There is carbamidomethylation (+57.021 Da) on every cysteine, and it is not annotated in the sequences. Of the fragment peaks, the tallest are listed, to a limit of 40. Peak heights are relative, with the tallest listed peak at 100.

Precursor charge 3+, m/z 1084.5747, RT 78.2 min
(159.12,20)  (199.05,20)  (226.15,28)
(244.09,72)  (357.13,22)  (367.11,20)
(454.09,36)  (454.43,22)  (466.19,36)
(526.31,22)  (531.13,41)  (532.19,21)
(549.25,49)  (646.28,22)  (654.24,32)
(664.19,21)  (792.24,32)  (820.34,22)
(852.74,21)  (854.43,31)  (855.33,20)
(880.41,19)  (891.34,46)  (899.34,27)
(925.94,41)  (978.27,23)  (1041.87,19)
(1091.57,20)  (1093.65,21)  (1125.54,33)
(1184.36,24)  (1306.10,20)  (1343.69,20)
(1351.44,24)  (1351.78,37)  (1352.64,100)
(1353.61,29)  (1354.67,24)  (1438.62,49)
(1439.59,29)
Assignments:
244.09 y2 +PK
357.13 y3 +L
454.09 y4 +P
654.24 y6 +EA
854.43 y8 +TV
1125.54 y11 +GTL
1351.78 y13 +PE
1438.62 y14 +S
820.34 y16++ +SL
1352.64 y27++
549.25 b4
646.28 b5 +P
899.34 b8 +PGV
159.12 b2-H2O++
531.13 b4-H2O
1343.69 y27-NH3++ or y27-H2O++
855.33 y8 isotope
Top hit: [Carbamyl]-KYTLPPGVDPTQVSSSLSPEGTLTVEAPLPK (tentative)
Precursor neutral mass: 3250.702 Da

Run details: Digestion of the proteins employed trypsin. The experiment used HCD for fragmentation. Fragment tolerance: 0.5 m/z.